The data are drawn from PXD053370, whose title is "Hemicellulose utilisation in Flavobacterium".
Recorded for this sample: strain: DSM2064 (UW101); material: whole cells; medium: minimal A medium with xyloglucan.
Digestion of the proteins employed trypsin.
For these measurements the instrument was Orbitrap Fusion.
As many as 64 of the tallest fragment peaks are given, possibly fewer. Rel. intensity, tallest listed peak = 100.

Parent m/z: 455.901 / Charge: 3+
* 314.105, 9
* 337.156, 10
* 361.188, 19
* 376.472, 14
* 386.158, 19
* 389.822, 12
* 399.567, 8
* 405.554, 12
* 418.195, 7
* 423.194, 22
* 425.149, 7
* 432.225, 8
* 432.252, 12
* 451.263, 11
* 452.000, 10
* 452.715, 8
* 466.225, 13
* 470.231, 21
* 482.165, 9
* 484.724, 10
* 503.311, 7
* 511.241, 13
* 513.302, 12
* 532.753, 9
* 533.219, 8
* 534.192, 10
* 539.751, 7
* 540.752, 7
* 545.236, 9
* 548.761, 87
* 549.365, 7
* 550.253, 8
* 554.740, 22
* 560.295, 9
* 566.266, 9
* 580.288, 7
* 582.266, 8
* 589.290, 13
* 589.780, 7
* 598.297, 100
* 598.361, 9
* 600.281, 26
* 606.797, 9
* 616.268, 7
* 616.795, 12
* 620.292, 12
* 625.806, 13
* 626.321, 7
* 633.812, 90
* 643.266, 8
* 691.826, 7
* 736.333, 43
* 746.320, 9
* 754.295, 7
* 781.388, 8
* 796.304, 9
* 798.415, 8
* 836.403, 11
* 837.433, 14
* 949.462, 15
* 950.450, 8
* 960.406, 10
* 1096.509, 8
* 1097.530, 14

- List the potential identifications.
  VAVFNVHEHEGK
Match confidence: 0.99
Alternative assignments: none in contention

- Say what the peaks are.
  470.231 = y4; 736.333 = y6; 1096.509 = y9; 548.761 = y9^2+; 598.297 = y10^2+; 633.812 = y11^2+; 466.225 = y8-H2O^2+; 539.751 = y9-H2O^2+; 589.290 = y10-H2O^2+; 589.780 = y10-NH3^2+; 361.188 = internal VFN; 432.225 = internal AVFN

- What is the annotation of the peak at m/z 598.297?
  The peak at m/z 598.297 is assigned to y10^2+, which represents the last 10 residues (VFNVHEHEGK), charge 2+.